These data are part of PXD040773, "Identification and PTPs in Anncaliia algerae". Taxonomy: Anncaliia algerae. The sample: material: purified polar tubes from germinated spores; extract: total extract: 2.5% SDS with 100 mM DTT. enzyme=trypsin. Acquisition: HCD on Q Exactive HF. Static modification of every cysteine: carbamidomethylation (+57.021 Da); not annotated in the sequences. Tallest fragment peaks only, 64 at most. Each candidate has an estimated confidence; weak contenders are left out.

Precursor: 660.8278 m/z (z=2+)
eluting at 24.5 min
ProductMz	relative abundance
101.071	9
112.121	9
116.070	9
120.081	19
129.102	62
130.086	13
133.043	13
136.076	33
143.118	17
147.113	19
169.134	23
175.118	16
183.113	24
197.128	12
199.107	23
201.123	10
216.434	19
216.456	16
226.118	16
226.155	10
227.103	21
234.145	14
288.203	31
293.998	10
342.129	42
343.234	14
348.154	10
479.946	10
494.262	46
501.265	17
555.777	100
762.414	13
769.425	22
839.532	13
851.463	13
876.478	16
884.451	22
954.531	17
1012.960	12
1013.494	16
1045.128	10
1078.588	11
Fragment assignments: 147.113 (y1 +K), 234.145 (y2 +S), 494.262 (y4 +PY), 769.425 (y6 +FK), 884.451 (y7 +D), 1013.494 (y8 +E), 555.777 (y9++ +P), 129.102 (y1-H2O), 130.086 (y1-NH3), 183.113 (a2), 342.129 (internal-PED), 348.154 (internal-PYS), 101.071 (imm Q), 120.081 (imm F), 136.076 (imm Y)
Ranking: {"[Gln->pyro-Glu]-QVPEDFKPYSK": "secure"}
Molecular formula: C62H89N13O19
Calculated mass: 1319.6398 Da
Mass error: +1.0 ppm
Explained intensity: 53%
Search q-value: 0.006
Source protein: Small ribosomal subunit protein uS15 N-terminal domain-containing protein (H312_01865, A0A059F083)
Species: Anncaliia algerae
Measured neutral mass: 1319.641 Da
Residues whose order the peaks leave open: Q1-V2, F6-K7, P8-Y9